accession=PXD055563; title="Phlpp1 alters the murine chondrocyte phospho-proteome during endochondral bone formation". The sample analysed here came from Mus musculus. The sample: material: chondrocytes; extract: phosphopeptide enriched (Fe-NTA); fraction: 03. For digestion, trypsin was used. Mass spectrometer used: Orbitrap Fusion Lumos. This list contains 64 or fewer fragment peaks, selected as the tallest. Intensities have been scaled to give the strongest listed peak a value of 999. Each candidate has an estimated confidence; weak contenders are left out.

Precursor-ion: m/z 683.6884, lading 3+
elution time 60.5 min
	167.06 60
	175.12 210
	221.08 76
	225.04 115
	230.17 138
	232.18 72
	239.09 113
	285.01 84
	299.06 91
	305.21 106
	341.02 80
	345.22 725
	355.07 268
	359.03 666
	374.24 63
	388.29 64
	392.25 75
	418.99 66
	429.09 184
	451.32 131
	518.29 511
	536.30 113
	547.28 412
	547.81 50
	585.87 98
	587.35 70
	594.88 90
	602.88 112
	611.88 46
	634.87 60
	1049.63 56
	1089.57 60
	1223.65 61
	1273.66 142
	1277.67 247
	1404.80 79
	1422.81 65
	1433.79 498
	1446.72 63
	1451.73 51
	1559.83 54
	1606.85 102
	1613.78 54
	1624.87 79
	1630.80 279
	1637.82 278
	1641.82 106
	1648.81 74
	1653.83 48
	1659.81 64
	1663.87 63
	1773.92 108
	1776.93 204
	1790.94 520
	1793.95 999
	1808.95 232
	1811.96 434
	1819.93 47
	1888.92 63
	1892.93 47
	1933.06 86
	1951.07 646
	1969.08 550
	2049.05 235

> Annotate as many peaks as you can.
- 175.12: y1+ +R
- 345.22: y3+ +GL
- 547.28: y5+ +SD
- 547.81: y7++ +K(+304.21)D
- 1223.65: y8+ +E
- 1433.79: y10+ +PL
- 392.25: b1+ +(+304.21)-S
- 1559.83: y12-H3PO4+
- 518.29: b3-H3PO4+
- 1404.80: b8-H3PO4+
- 1606.85: b10-H3PO4+
- 1663.87: b11-H3PO4+
- 2049.05: precursor+
- 305.21: cleaved tag

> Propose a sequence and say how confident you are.
(+304.21)-SGS(+79.97)PLEK(+304.21)DSDGLR
Assignment confidence: 0.99
Not ruled out: none